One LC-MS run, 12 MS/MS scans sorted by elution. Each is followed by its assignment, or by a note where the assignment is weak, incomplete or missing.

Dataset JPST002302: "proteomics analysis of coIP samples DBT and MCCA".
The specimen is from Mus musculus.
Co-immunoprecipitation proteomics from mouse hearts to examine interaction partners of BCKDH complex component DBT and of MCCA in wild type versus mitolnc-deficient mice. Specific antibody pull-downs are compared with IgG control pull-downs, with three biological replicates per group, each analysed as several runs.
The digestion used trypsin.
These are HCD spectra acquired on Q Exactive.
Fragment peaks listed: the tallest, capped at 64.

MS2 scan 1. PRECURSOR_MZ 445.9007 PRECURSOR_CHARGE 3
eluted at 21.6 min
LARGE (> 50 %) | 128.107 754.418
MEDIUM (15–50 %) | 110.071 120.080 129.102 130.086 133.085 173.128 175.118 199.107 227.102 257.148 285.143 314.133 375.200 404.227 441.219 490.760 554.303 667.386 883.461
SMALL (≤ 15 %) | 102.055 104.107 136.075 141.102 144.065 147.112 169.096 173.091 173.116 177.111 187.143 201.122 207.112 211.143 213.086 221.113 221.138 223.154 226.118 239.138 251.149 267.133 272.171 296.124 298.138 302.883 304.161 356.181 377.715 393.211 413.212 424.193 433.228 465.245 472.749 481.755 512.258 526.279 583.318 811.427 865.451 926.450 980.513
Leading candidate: (ac)-LEAPESILHER (strong)
Monoisotopic mass: 1334.6830 Da | Residues whose order the peaks leave open: L1-E2
Fragment ions: {"imm E": 102.055, "imm H": 110.071, "a1": 128.107, "internal AP-CO": 141.102, "internal AP": 169.096, "internal SI-CO": 173.128, "y1": 175.118, "internal PE-CO": 199.107, "internal SI": 201.122, "y3 2+": 221.113, "internal LH-CO": 223.154, "internal PE": 227.102, "internal LH": 251.149, "a2": 257.148, "b2-H2O": 267.133, "b2": 285.143, "internal PES-H2O": 296.124, "internal EAP": 298.138, "y2": 304.161, "internal PES": 314.133, "b3": 356.181, "y6 2+": 377.715, "y3-NH3": 424.193, "y7-H2O 2+": 433.228, "y3": 441.219, "y8-H2O 2+": 481.755, "y8 2+": 490.760, "y9 2+": 526.279, "y4": 554.303, "y5": 667.386, "y6": 754.418, "y7-H2O": 865.451, "y7": 883.461, "y8": 980.513}

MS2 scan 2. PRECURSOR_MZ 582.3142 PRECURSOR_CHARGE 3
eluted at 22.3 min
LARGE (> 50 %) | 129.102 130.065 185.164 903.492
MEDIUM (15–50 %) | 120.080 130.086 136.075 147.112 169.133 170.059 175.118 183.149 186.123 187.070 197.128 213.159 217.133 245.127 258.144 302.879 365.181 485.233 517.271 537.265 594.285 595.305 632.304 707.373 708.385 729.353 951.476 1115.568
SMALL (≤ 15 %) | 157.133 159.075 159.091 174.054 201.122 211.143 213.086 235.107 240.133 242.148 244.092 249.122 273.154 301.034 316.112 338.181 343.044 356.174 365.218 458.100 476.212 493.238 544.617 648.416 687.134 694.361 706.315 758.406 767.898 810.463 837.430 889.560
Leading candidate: IPFSGKPDPVITW(diox)QK (strong)
Monoisotopic mass: 1743.9196 Da | Residues whose order the peaks leave open: S4-K6, P7-D8, P9-V10, W13-Q14
Fragment ions: {"imm F": 120.080, "y1-H2O": 129.102, "y1-NH3": 130.086, "y1": 147.112, "imm W": 159.091, "a2": 183.149, "b2": 211.143, "y2-NH3": 258.144, "internal SGK": 273.154, "y3-NH3": 476.212, "y3": 493.238, "internal PFSGK": 517.271, "y14 3+": 544.617, "y4": 594.285, "y12 2+": 694.361, "y5": 707.373, "y13 2+": 767.898, "y7": 903.492, "y9": 1115.568}

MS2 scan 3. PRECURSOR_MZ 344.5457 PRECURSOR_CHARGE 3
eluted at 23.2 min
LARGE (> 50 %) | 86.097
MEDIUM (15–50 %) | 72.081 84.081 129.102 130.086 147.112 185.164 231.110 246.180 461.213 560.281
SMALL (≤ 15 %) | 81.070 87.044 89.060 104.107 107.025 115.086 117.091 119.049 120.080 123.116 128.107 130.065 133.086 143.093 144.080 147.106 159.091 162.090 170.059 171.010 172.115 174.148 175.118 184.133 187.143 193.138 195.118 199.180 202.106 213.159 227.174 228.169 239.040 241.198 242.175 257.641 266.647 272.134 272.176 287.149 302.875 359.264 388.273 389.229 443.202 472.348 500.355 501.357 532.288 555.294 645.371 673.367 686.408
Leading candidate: (ac)-FRDVIIVK (strong)
Monoisotopic mass: 1030.6175 Da | Residues whose order the peaks leave open: F1-D3
Fragment ions: {"imm V": 72.081, "imm K-NH3": 84.081, "imm L/I": 86.097, "imm F": 120.080, "y1-H2O": 129.102, "y1-NH3": 130.086, "y1": 147.112, "a1": 162.090, "internal VI-CO": 185.164, "internal II-CO": 199.180, "internal VI": 213.159, "internal II": 227.174, "y2-H2O": 228.169, "b3 2+": 231.110, "y2": 246.180, "b4-NH3 2+": 272.134, "y3": 359.264, "b3-H2O": 443.202, "b3": 461.213, "y4": 472.348, "a4": 532.288, "b4": 560.281, "a5": 645.371, "b5": 673.367}

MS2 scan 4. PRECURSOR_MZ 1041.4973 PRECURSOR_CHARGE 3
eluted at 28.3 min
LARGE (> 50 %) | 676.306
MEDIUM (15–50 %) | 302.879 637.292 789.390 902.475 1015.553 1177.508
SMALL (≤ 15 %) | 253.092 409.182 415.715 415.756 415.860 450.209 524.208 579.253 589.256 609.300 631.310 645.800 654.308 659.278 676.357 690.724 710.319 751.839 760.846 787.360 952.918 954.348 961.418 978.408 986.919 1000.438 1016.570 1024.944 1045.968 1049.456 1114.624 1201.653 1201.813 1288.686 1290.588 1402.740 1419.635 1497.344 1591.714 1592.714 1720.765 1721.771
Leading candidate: DGVHDIPEDAQLETAENSSVIIIPEC(cam)TR(me) (weak) / DGVHDIPEDAQLETAENSSVIIIPE(me)C(cam)TR (very weak)
The fragments leave the site open.
Fragment ions for the first candidate: {"internal HD": 253.092, "b4": 409.182, "y3": 450.209, "b5": 524.208, "y4": 579.253, "b11 2+": 589.256, "a6": 609.300, "b6": 637.292, "b12 2+": 645.800, "internal PEDAQL": 654.308, "y5-NH3": 659.278, "y5": 676.306, "b13 2+": 710.319, "b14-H2O 2+": 751.839, "b14 2+": 760.846, "b15-H2O 2+": 787.360, "y6": 789.390, "y7": 902.475, "b18-NH3 2+": 952.918, "b18 2+": 961.418, "b9": 978.408, "y8": 1015.553, "b20-NH3 2+": 1045.968, "b10": 1049.456, "y9": 1114.624, "b11": 1177.508, "y10": 1201.653, "y11": 1288.686, "b12": 1290.588, "y12": 1402.740, "b13": 1419.635, "b15": 1591.714, "b15 isotope": 1592.714, "b16": 1720.765, "b16 isotope": 1721.771}

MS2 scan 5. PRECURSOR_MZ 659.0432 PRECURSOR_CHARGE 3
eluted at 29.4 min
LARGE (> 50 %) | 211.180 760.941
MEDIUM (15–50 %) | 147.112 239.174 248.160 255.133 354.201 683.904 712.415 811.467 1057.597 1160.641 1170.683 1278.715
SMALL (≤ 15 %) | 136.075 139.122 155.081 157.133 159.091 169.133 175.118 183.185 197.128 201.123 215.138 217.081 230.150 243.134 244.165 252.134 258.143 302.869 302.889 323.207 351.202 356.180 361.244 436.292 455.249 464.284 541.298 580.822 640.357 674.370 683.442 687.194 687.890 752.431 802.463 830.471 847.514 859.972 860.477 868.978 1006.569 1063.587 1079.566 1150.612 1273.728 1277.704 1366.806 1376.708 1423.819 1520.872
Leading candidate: (+26)-VLDTPGPVLNLRPTDITK (strong)
Monoisotopic mass: 1974.1150 Da | Residues whose order the peaks leave open: V1-L2, P7-V8, N10-L11, P13-D15
Fragment ions: {"y1": 147.112, "internal PG": 155.081, "internal PV-CO": 169.133, "internal PV": 197.128, "a2": 211.180, "internal IT": 215.138, "internal DT": 217.081, "y2-H2O": 230.150, "b2": 239.174, "y2": 248.160, "internal PGP": 252.134, "internal PGPV": 351.202, "b3": 354.201, "y3": 361.244, "b4": 455.249, "internal PGPVL": 464.284, "y6": 674.370, "y12 2+": 683.904, "y13 2+": 712.415, "y14-NH3 2+": 752.431, "y14 2+": 760.941, "y15-H2O 2+": 802.463, "y15 2+": 811.467, "y7": 830.471, "y16-H2O 2+": 859.972, "y16-H2O 2+ isotope": 860.477, "y16 2+": 868.978, "y9": 1057.597, "y10": 1170.683, "y12": 1366.806, "y13": 1423.819, "y14": 1520.872}

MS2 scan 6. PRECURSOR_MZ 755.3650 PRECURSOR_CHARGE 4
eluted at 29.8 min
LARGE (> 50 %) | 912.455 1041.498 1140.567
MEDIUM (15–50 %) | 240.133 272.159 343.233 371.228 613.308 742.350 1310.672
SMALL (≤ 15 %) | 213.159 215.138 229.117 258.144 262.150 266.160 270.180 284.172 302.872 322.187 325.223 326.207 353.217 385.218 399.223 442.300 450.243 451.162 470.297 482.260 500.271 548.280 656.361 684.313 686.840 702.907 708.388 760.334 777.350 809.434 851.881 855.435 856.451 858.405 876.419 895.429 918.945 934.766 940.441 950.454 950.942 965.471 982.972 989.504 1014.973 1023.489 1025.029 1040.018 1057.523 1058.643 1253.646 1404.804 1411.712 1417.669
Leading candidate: VVGRPM(ox)PETFWFHN(deam)GQQIVNDYTHK as its M+1 isotope (strong)
Monoisotopic mass: 3016.4290 Da | Residues whose order the peaks leave open: G3-M6, P7-H13, G15-Q16, N20-D21, H24-K25
Fragment ions: {"y2-H2O": 266.160, "y2": 284.172, "y3": 385.218, "y4": 548.280, "b6": 656.361, "y6-NH3": 760.334, "y6": 777.350, "b14 2+": 858.405, "y7": 876.419, "y23 3+": 940.441, "b16 2+": 950.942, "y8": 989.504, "b17 2+": 1014.973, "y12": 1417.669}

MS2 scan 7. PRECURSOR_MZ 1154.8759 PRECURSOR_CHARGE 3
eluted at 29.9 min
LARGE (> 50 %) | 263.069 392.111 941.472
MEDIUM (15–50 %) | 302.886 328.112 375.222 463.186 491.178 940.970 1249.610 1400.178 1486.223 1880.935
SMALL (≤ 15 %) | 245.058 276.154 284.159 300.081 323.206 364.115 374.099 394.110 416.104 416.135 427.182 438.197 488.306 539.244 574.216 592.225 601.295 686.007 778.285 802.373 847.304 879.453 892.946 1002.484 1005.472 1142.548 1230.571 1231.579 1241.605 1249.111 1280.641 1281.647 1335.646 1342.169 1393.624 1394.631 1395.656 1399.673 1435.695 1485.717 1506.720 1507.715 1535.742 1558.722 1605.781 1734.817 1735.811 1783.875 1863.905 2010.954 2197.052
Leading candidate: M(ox)DEVTADSVTLSWEPPKYDGGSSINNYIVEK as its M+2 isotope (very strong)
Monoisotopic mass: 3459.6028 Da | Residues whose order the peaks leave open: M1-D2, S8-V9, T10-E14, P16-K17, Y18-D19, G20-I24, N25-Y27, E30-K31
Fragment ions: {"b2-H2O": 245.058, "b2": 263.069, "y2": 276.154, "internal PPK": 323.206, "b3-CH4SO": 328.112, "a3": 364.115, "b3-H2O": 374.099, "y3": 375.222, "b3": 392.111, "b4-CH4SO": 427.182, "a4": 463.186, "y4": 488.306, "b4": 491.178, "b5-H2O": 574.216, "b5": 592.225, "internal PPKYD": 601.295, "b7": 778.285, "b8-H2O": 847.304, "y7": 879.453, "y17 2+": 940.970, "y17 2+ isotope": 941.472, "y22 2+": 1249.111, "y22 2+ isotope": 1249.610, "y12": 1280.641, "y12 isotope": 1281.647, "y24 2+": 1342.169, "y25 2+": 1399.673, "y25 2+ isotope": 1400.178, "y27 2+": 1485.717, "y27 2+ isotope": 1486.223, "y14": 1558.722, "y16": 1783.875, "y17-NH3": 1863.905, "y17": 1880.935}

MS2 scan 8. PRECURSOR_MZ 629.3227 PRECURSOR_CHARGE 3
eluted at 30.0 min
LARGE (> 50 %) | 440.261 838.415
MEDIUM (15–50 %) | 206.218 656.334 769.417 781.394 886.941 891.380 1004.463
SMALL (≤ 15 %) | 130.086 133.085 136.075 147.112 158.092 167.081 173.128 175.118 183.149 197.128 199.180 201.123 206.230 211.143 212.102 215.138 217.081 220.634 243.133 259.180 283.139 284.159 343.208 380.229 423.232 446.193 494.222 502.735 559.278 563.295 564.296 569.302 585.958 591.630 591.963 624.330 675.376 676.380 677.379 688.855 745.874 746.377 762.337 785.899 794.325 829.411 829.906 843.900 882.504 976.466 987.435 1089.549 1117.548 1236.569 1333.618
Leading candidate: LPNANETLELLSEPPAR + a sodium ion in place of a proton (+21.982 Da) (site open) (strong)
Fragment ions: {"y1-NH3": 158.092, "internal LS-CO": 173.128, "y1": 175.118, "a2": 183.149, "internal TL-H2O": 197.128, "internal LS": 201.123, "b2": 211.143, "internal PN": 212.102, "internal TL": 215.138, "internal SE": 217.081, "y4 2+": 220.634, "internal LE": 243.133, "internal PNA": 283.139, "y3": 343.208, "y4-NH3": 423.232, "y4": 440.261, "y15 3+": 559.278, "y5": 569.302, "y16 3+": 591.630, "y16 3+ isotope": 591.963, "y6": 656.334, "y12 2+": 688.855, "y13 2+": 745.874, "y13 2+ isotope": 746.377, "b7": 762.337, "y7": 769.417, "y14 2+": 781.394, "y15-H2O 2+": 829.411, "y15-NH3 2+": 829.906, "y15 2+": 838.415, "y8": 882.504, "y16 2+": 886.941, "a9": 976.466, "b9-NH3": 987.435, "b9": 1004.463, "a10": 1089.549, "b10": 1117.548}

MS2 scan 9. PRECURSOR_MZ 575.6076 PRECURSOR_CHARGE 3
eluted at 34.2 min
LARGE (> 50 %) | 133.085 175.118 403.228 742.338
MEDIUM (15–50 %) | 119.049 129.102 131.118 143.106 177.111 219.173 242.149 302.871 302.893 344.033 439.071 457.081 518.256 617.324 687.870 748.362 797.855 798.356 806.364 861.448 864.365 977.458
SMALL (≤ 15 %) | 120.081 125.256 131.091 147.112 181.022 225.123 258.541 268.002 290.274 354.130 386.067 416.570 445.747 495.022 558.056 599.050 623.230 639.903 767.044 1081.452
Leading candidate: LQNEIEDLMVDVER with a sodium ion in place of a proton (+21.982 Da) (unlocalised) (strong)
Fragment ions: {"y1": 175.118, "b2-NH3": 225.123, "b2": 242.149, "y3": 403.228, "y4": 518.256, "y5": 617.324, "y12 2+": 742.338, "y6": 748.362, "y13-NH3 2+": 797.855, "y13-NH3 2+ isotope": 798.356, "y13 2+": 806.364, "y7": 861.448, "b7": 864.365, "b8": 977.458}

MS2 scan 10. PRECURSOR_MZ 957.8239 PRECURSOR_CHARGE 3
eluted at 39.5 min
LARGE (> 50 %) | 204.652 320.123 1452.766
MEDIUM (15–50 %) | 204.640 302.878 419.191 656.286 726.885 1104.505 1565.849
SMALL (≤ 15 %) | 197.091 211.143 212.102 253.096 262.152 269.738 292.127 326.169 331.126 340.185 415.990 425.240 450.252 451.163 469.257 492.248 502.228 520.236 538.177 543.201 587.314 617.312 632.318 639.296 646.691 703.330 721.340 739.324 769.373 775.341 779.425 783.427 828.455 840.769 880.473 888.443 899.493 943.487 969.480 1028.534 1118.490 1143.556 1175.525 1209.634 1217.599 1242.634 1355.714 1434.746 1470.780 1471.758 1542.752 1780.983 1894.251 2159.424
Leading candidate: TW(diox)VTLSDEQTILPLVDEALQHTTTK (strong)
Monoisotopic mass: 2870.4549 Da | Residues whose order the peaks leave open: T1-W2, L5-I11, L19-Q20, T22-K25
Fragment ions: {"internal LP": 211.143, "a2": 292.127, "b2": 320.123, "b3": 419.191, "internal PLVD": 425.240, "y4": 450.252, "b4-H2O": 502.228, "b4": 520.236, "y5": 587.314, "y13 2+": 726.885, "y14 2+": 783.427, "y7": 828.455, "y8": 899.493, "y9": 1028.534, "y10": 1143.556, "b10-H2O": 1175.525, "y11": 1242.634, "y12": 1355.714, "y13-H2O": 1434.746, "y13": 1452.766, "y14": 1565.849}

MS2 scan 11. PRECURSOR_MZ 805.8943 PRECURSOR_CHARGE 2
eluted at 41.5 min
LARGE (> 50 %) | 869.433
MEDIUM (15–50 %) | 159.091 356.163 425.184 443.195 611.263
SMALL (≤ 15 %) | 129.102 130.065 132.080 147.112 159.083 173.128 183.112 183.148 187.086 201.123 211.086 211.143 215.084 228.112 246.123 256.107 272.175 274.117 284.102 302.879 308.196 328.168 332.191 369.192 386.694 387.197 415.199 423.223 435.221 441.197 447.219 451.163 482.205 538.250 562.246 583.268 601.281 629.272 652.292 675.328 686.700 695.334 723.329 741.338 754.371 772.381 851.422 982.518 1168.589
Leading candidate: C(pyrocam)VLSWLPPLDDGGAK (moderate)
Fragment ions: {"y1-H2O": 129.102, "y1": 147.112, "imm W": 159.091, "internal LP-CO": 183.148, "y2-NH3": 201.123, "internal LP": 211.143, "a2": 215.084, "internal SW-CO": 246.123, "internal SW-H2O": 256.107, "internal SW": 274.117, "internal LPP": 308.196, "a3": 328.168, "y4": 332.191, "b3": 356.163, "y8 2+": 386.694, "a4": 415.199, "internal PPLD": 423.223, "b4-H2O": 425.184, "y9 2+": 435.221, "internal PLDD": 441.197, "b4": 443.195, "y5": 447.219, "internal PPLDD": 538.250, "y6": 562.246, "a5": 601.281, "b5-H2O": 611.263, "b5": 629.272, "y7": 675.328, "y8-H2O": 754.371, "y8": 772.381, "y9-H2O": 851.422, "y9": 869.433, "y10": 982.518, "y11": 1168.589}

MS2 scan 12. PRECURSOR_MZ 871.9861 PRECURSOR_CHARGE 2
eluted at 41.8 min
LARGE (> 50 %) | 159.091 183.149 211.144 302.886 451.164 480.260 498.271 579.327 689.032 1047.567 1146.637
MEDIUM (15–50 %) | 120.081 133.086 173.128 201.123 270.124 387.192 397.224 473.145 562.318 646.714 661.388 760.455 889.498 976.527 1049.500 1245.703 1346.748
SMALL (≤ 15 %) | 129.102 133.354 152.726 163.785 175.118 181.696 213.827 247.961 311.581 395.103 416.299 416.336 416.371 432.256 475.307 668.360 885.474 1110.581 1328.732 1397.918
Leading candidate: (+26)-LAWTVVASEVVTNSLK (strong)
Monoisotopic mass: 1741.9614 Da | Residues whose order the peaks leave open: L1-A2, T12-K16
Fragment ions: {"y1-H2O": 129.102, "imm W": 159.091, "internal TV-CO": 173.128, "a2": 183.149, "internal TV": 201.123, "b2": 211.144, "b3": 397.224, "b4-H2O": 480.260, "b4": 498.271, "y5": 562.318, "b5-H2O": 579.327, "y6": 661.388, "y7": 760.455, "y8": 889.498, "y9": 976.527, "y10": 1047.567, "y11": 1146.637, "y12": 1245.703, "y13-H2O": 1328.732, "y13": 1346.748}